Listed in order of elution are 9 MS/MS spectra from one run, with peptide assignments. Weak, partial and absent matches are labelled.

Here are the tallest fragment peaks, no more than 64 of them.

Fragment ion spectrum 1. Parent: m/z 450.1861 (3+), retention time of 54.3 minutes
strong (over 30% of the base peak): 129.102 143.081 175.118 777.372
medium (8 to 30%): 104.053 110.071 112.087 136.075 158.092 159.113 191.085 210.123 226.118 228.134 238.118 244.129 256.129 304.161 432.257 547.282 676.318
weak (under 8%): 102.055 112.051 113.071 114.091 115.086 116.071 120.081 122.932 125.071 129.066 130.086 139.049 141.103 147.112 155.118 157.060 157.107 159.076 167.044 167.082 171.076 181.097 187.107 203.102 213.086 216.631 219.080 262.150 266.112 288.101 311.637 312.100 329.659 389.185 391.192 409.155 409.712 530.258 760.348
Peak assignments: E immonium at 102.06; M immonium at 104.05; R-NH3 immonium at 112.09; y(1)-H2O+ at 157.11; y(1)-NH3+ at 158.09; y(1)+ at 175.12; a(2)+ at 191.09; y(3)++ at 216.63; b(2)+ at 219.08; b(3)-H3PO4+ at 288.10; y(2)+ at 304.16; y(5)-H2O++ at 329.66; y(6)++ at 389.19; y(3)+ at 432.26; y(4)-NH3+ at 530.26; y(4)+ at 547.28; y(5)+ at 676.32; y(6)-NH3+ at 760.35; y(6)+ at 777.37
ID: SMS(ph)SVTEDKER - leaning, 70% / S(ph)MSSVTEDKER - doubtful, 15% / SMSS(ph)VTEDKER - doubtful, 10%
Localization is not certain.
From protein: Krev interaction trapped protein 1 (KRIT1, O00522) | Position in protein: 274-284 | Observed mass: 1347.536 Da

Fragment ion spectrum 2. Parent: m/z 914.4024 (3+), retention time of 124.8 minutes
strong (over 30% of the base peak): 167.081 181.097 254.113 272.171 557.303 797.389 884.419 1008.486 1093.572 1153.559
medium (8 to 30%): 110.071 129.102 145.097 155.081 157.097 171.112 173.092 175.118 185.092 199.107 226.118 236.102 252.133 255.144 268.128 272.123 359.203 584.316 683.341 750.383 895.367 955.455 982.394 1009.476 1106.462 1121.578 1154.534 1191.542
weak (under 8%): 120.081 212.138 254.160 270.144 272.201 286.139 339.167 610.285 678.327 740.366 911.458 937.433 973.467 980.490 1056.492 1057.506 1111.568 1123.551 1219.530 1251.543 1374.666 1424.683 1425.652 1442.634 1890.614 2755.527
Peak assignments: a(2)+ at 145.10; b(2)-H2O+ at 155.08; internal-SP-CO at 157.10; internal-SP-H2O at 167.08; internal-PT-CO at 171.11; b(2)+ at 173.09; y(1)+ at 175.12; internal-PT-H2O at 181.10; internal-SP at 185.09; internal-PT at 199.11; b(3)-H2O+ at 226.12; internal-PTA-H2O at 252.13; internal-PSS-H2O at 254.11; y(2)-H2O+ at 254.16; y(2)-NH3+ at 255.14; internal-SPT-H2O at 268.13; internal-PTA at 270.14; internal-PSS at 272.12; y(2)+ at 272.17; internal-SPT at 286.14; y(3)+ at 359.20; y(5)+ at 557.30; b(6)+ at 584.32; y(7)-H3PO4+ at 683.34; y(8)-H3PO4+ at 740.37; b(8)-H3PO4+ at 750.38; y(9)-H3PO4+ at 797.39; y(10)-H3PO4+ at 884.42; y(9)+ at 895.37; y(11)-H3PO4+ at 955.46; y(10)+ at 982.39; b(11)-H3PO4+ at 1008.49; b(11)+ at 1106.46; b(12)-H3PO4+ at 1121.58; y(13)-H3PO4+ at 1153.56; y(13)+ at 1251.54; y(16)-H3PO4+ at 1424.68
ID: ATASPRPS(ph)SGNIPSSPTASGGGS(ph)PTSPR - tentative, 60% / ATASPRPSS(ph)GNIPSSPTASGGGS(ph)PTSPR - doubtful, 35% / ATAS(ph)PRPSSGNIPSSPTASGGGS(ph)PTSPR - doubtful, 5%
Localization is not certain.
From protein: Bridging integrator 2 (BIN2, Q9UBW5) | Position in protein: 422-449 | Observed mass: 2740.185 Da

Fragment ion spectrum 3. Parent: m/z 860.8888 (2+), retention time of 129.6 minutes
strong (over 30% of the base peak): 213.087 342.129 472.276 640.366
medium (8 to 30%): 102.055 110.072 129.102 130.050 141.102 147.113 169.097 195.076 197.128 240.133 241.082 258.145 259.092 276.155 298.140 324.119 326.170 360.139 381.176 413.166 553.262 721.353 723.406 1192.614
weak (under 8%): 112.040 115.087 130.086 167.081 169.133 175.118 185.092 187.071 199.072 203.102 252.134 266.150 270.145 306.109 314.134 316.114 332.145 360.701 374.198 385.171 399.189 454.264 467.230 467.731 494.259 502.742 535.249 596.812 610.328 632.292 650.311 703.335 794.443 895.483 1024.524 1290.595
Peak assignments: a(1)+ at 102.06; y(1)-H2O+ at 129.10; b(1)+ at 130.05; y(1)-NH3+ at 130.09; internal-AP-CO at 141.10; y(1)+ at 147.11; internal-AP at 169.10; internal-PV-CO at 169.13; internal-PV at 197.13; internal-APA at 240.13; b(2)-H2O+ at 241.08; internal-TAP-H2O at 252.13; y(2)-H2O+ at 258.15; b(2)+ at 259.09; internal-PAP at 266.15; internal-TAP at 270.15; y(2)+ at 276.16; internal-PAE at 298.14; internal-PVE at 326.17; a(3)+ at 332.15; b(3)-H2O+ at 342.13; b(3)+ at 360.14; internal-ETAP at 399.19; b(4)-H2O+ at 413.17; y(4)-H2O+ at 454.26; y(4)+ at 472.28; internal-PAPVE at 494.26; y(12)-H3PO4++ at 596.81; y(6)+ at 640.37; y(7)-H3PO4+ at 723.41; y(8)-H3PO4+ at 794.44; y(9)-H3PO4+ at 895.48; y(10)-H3PO4+ at 1024.52; y(12)-H3PO4+ at 1192.61; y(12)+ at 1290.60
ID: (ac)-SETAPAETAT(ph)PAPVEK - confident, 98%
Share of listed intensity explained: 71% | From protein: Histone H1.5 (H1-5, P16401) | Position in protein: 2-17 | Observed mass: 1719.763 Da

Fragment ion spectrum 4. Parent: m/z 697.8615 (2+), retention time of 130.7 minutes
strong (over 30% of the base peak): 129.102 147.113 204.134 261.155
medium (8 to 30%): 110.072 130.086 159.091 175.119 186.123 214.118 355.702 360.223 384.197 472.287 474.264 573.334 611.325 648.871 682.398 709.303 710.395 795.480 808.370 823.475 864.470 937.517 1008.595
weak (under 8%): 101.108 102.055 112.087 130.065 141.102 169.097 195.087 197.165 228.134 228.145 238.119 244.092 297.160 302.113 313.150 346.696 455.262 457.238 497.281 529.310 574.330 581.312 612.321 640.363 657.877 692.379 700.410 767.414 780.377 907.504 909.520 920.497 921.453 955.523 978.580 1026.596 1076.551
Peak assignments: K immonium at 101.11; R-NH3 immonium at 112.09; y(1)-H2O+ at 129.10; y(1)-NH3+ at 130.09; y(1)+ at 147.11; y(2)-H2O+ at 186.12; y(2)+ at 204.13; internal-NV at 214.12; internal-LN at 228.13; b(2)+ at 228.15; y(3)+ at 261.16; b(7)-H3PO4++ at 355.70; y(4)+ at 360.22; b(4)-H3PO4+ at 384.20; y(5)-NH3+ at 457.24; y(5)+ at 474.26; b(5)-H3PO4+ at 497.28; b(6)-H3PO4+ at 611.33; p-H3PO4++ at 648.87; b(6)+ at 709.30; b(7)-H3PO4+ at 710.40; a(7)+ at 780.38; b(7)+ at 808.37; b(8)-H3PO4+ at 823.48; b(8)+ at 921.45; b(9)-H3PO4+ at 937.52
ID: RAS(ph)SLNVLNVGGK - tentative, 55% / RASS(ph)LNVLNVGGK - tentative, 40%
Localization is not certain.
Observed mass: 1393.708 Da

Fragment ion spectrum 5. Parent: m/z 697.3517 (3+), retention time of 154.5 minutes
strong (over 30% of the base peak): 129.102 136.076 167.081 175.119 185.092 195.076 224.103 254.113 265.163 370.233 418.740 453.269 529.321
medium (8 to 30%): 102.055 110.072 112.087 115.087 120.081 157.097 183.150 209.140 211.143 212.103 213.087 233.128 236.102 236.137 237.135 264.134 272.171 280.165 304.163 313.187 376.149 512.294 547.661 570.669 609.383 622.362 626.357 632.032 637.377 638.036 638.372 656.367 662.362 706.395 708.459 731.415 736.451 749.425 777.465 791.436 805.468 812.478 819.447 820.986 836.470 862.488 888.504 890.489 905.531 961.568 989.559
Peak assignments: R-NH3 immonium at 112.09; a(2)+ at 157.10; b(2)-H2O+ at 167.08; y(1)+ at 175.12; b(2)+ at 185.09; b(3)-H3PO4+ at 254.11; y(4)++ at 265.16; internal-NVV at 313.19; y(6)++ at 370.23; y(8)-H3PO4++ at 453.27; y(4)-NH3+ at 512.29; y(4)+ at 529.32; internal-PLRGNV at 637.38; y(15)-H3PO4++ at 820.99; b(9)-H3PO4+ at 890.49; y(8)-H3PO4+ at 905.53; b(10)-H3PO4+ at 989.56
ID: SPS(ph)PLRGNVVPS(ph)PLPTRR - leaning, 80% / S(ph)PSPLRGNVVPS(ph)PLPTRR - doubtful, 10%
Localization is not certain.
From protein: Calcium-regulated heat-stable protein 1 (CARHSP1, Q9Y2V2) | Position in protein: 30-47 | Observed mass: 2089.033 Da

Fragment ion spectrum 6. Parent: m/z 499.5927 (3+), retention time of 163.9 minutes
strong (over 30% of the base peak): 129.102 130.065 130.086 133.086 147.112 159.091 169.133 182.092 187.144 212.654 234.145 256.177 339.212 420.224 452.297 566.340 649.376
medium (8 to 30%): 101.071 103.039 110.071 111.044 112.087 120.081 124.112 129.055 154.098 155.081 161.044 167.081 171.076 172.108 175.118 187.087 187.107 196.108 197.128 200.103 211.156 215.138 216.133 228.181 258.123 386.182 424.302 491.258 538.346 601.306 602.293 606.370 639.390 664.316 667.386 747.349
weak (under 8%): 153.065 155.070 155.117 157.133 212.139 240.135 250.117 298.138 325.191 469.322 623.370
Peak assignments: Q immonium at 101.07; R-NH3 immonium at 112.09; y(1)-H2O+ at 129.10; y(1)-NH3+ at 130.09; y(1)+ at 147.11; W immonium at 159.09; internal-QA-CO at 172.11; internal-TL-CO at 187.14; internal-TL-H2O at 197.13; internal-QA at 200.10; internal-TL at 215.14; y(2)-H2O+ at 216.13; a(2)+ at 228.18; y(2)+ at 234.15; b(2)+ at 256.18; internal-AW at 258.12; b(3)-H3PO4+ at 339.21; internal-QAW at 386.18; y(3)+ at 420.22; b(4)-H3PO4+ at 452.30; y(4)+ at 491.26; b(5)-H3PO4+ at 566.34; y(5)-H2O+ at 601.31; y(5)-NH3+ at 602.29; b(5)+ at 664.32; b(6)-H3PO4+ at 667.39; b(6)-H2O+ at 747.35
ID: RVT(ph)LNTLQAWSK - confident, 99%
Share of listed intensity explained: 63% | From protein: Chromatin assembly factor 1 subunit B (CHAF1B, Q13112) | Position in protein: 483-494 | Observed mass: 1495.756 Da

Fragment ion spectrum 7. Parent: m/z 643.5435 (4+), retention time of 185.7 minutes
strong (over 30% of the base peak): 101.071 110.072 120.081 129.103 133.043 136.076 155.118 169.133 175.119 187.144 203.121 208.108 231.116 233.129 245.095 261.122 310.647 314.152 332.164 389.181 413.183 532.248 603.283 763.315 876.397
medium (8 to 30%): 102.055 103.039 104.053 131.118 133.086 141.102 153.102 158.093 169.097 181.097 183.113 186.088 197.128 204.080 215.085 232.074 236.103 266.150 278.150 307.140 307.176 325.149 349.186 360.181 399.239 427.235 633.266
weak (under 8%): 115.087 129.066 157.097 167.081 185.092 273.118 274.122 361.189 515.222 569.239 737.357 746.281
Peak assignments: Q immonium at 101.07; M immonium at 104.05; internal-AG at 129.07; C(cam) immonium at 133.04; Y immonium at 136.08; internal-PA-CO at 141.10; y(1)-NH3+ at 158.09; internal-PA at 169.10; internal-PV-CO at 169.13; y(1)+ at 175.12; internal-GQ at 186.09; internal-PV at 197.13; a(2)+ at 203.12; internal-C(cam)A-CO at 204.08; b(2)+ at 231.12; internal-C(cam)A at 232.07; internal-PY-CO at 233.13; internal-PM(ox) at 245.10; internal-PY at 261.12; y(2)-NH3+ at 273.12; internal-IC(cam) at 274.12; b(3)-H2O+ at 314.15; b(3)+ at 332.16; internal-PYQ at 389.18; internal-PM(ox)PA at 413.18; b(4)-H2O+ at 427.24; y(5)-NH3+ at 515.22; y(5)+ at 532.25; y(6)+ at 603.28; internal-PYQPM(ox) at 633.27; y(7)-NH3+ at 746.28; y(7)+ at 763.32; y(8)+ at 876.40
ID: VMTIPYQPM(ox)PASS(ph)PVIC(cam)AGGQDR - tentative, 60% / VMTIPYQPM(ox)PAS(ph)SPVIC(cam)AGGQDR - doubtful, 25% / VMTIPY(ph)QPM(ox)PASSPVIC(cam)AGGQDR - doubtful, 5%
Localization is not certain.
From protein: Poly(rC)-binding protein 1 (PCBP1, Q15365) | Position in protein: 178-200 | Observed mass: 2570.145 Da

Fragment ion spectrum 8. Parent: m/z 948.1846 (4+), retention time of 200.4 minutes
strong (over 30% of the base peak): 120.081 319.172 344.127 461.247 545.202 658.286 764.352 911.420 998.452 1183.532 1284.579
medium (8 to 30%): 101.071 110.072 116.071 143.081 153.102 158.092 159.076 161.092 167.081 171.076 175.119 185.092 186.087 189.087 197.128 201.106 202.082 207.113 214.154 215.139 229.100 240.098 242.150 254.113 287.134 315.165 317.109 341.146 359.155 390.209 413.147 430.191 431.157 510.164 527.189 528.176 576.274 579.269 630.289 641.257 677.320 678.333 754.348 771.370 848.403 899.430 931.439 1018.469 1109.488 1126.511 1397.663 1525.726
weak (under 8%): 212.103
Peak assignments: Q immonium at 101.07; H immonium at 110.07; F immonium at 120.08; internal-AA at 143.08; y(1)-NH3+ at 158.09; internal-TG at 159.08; a(2)+ at 161.09; b(2)-H2O+ at 171.08; y(1)+ at 175.12; internal-GQ at 186.09; b(2)+ at 189.09; internal-LT-H2O at 197.13; internal-PM-CO at 201.11; internal-SN at 202.08; internal-PN at 212.10; internal-IQ-CO at 214.15; internal-LT at 215.14; internal-PM at 229.10; internal-IQ at 242.15; internal-TGQ at 287.13; internal-SNL at 315.17; internal-DSN at 317.11; y(3)+ at 319.17; internal-PMD at 344.13; b(4)-H3PO4+ at 359.16; y(4)+ at 390.21; internal-DSNL at 430.19; internal-PMDS at 431.16; y(5)+ at 461.25; internal-PMDSN at 545.20; y(6)+ at 576.27; internal-PNVHM at 579.27; internal-PMDSNL at 658.29; y(7)+ at 677.32; y(8)+ at 764.35; y(9)+ at 911.42; y(10)+ at 998.45; y(11)-NH3+ at 1109.49; y(11)+ at 1126.51; y(12)+ at 1183.53; y(13)+ at 1284.58; y(14)+ at 1397.66; y(15)+ at 1525.73
ID: STST(ph)PNVHMVSTTAPMDSNLIQLTGQSFSTDAAGSR - tentative, 40% / STSTPNVHMVS(ph)TTAPMDSNLIQLTGQSFSTDAAGSR - doubtful, 20% / STS(ph)TPNVHMVSTTAPMDSNLIQLTGQSFSTDAAGSR - doubtful, 15%
Localization is not certain.
Observed mass: 3788.709 Da

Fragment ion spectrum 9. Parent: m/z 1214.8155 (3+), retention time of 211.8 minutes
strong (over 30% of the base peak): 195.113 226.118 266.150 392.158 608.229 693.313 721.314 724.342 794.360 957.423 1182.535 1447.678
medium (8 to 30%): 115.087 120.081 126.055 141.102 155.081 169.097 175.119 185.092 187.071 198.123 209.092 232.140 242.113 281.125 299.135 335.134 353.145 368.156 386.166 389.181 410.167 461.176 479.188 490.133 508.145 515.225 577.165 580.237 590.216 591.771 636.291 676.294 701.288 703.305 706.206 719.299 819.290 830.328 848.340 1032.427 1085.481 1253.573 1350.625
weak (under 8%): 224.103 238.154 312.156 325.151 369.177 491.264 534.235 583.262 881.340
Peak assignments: F immonium at 120.08; internal-PA-CO at 141.10; a(2)+ at 155.08; internal-PA at 169.10; y(1)+ at 175.12; internal-SP at 185.09; internal-GE at 187.07; internal-PP at 195.11; internal-PQ-CO at 198.12; internal-SPG-H2O at 224.10; internal-PQ at 226.12; y(2)+ at 232.14; internal-SPG at 242.11; internal-PPA at 266.15; internal-PGSG at 299.14; b(4)-H3PO4+ at 353.15; internal-SPSP at 369.18; internal-PGSGS at 386.17; internal-PQY at 389.18; b(5)-H3PO4+ at 410.17; b(5)-H2O+ at 490.13; internal-PPAPQ at 491.26; b(5)+ at 508.15; y(9)-H2O++ at 534.24; b(6)-H3PO4+ at 577.17; y(10)-NH3++ at 583.26; y(10)++ at 591.77; y(5)+ at 636.29; y(6)+ at 693.31; b(7)-H3PO4+ at 706.21; y(13)++ at 724.34; y(7)+ at 794.36; b(8)-H3PO4+ at 819.29; y(8)+ at 957.42; y(9)+ at 1085.48; y(10)+ at 1182.54; y(11)+ at 1253.57; y(12)+ at 1350.63; y(13)+ at 1447.68
ID: (pyro)-QAS(ph)TGS(ph)ELC(cam)SPSPGSGSFGEEPPAPQYTGPFC(cam)GR - doubtful, 20% / (pyro)-QAS(ph)TGSELC(cam)S(ph)PSPGSGSFGEEPPAPQYTGPFC(cam)GR - doubtful, 20% / (pyro)-QAS(ph)TGSELC(cam)SPS(ph)PGSGSFGEEPPAPQYTGPFC(cam)GR - doubtful, 15% / (pyro)-QAST(ph)GS(ph)ELC(cam)SPSPGSGSFGEEPPAPQYTGPFC(cam)GR - doubtful, 15%
Localization is not certain.
Observed mass: 3641.425 Da

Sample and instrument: Material from Homo sapiens was analysed. The sample: health: multiple myeloma; strain: MM.1S; extract: phosphopeptide enrichment (Fe3+-IMAC). The protease here was trypsin. The peptide ions were fragmented by HCD; the mass spectrometer was Q Exactive Plus.